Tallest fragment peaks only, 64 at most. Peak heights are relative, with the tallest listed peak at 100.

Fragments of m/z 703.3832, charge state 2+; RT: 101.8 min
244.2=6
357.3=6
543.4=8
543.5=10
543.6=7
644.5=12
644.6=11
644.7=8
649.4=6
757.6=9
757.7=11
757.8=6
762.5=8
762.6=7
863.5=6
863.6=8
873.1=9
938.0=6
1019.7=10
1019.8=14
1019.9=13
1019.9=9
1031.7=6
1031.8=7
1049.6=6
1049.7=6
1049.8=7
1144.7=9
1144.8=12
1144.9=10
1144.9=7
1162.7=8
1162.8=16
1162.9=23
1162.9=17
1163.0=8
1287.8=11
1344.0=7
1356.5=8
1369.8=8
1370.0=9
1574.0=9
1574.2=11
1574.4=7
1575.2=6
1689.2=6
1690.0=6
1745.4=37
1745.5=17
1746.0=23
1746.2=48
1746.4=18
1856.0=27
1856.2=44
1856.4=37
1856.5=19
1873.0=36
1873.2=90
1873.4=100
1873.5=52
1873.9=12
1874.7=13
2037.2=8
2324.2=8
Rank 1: GTDIDFLTSVLPK [probable]
Monoisotopic mass: 1404.7500 Da | Backbone bonds with an ion: 6 of 12 | Observed mass: 1404.752 Da | Order not fixed by the main ion series: G1-I4, D5-F6, S9-V10, P12-K13
Assignments: y2+ = 244.2; y3+ = 357.3; y5+ = 543.5; y6+ = 644.5; y7+ = 757.7; y9+ = 1019.8; b6+ = 649.4; b7+ = 762.5; b8+ = 863.6; b10+ = 1049.8; b11+ = 1162.9; b10-H2O+ = 1031.8; b11-H2O+ = 1144.8

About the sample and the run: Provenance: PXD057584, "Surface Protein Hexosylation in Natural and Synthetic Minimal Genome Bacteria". Species listed for the study: Mycoplasmoides genitalium G37 and Mycoplasma mycoides subsp. capri str. GM12. The study tests whether the surface protein hexosylation system, which uses hexoses cleaved from exogenous oligosaccharides, is conserved in minimal-genome mycoplasmas, including the synthetic minimal bacterium JCVI-Syn3A. Membrane-enriched proteins were digested and analysed by LC-MS/MS to find hexosylated peptides and sites. Recorded for this sample: strain: JCVI-Syn3A; material: membrane-enriched cell fraction; genotype: synthetic minimal genome; medium: SP4 medium with 3 mg/mL maltose; time: stationary phase; extract: trypsin/Lys-C digest, C18 cleanup. Peptides were generated by digestion with trypsin. For these measurements the instrument was LTQ Orbitrap Velos Pro. Fragment m/z values are accurate only to about 0.5.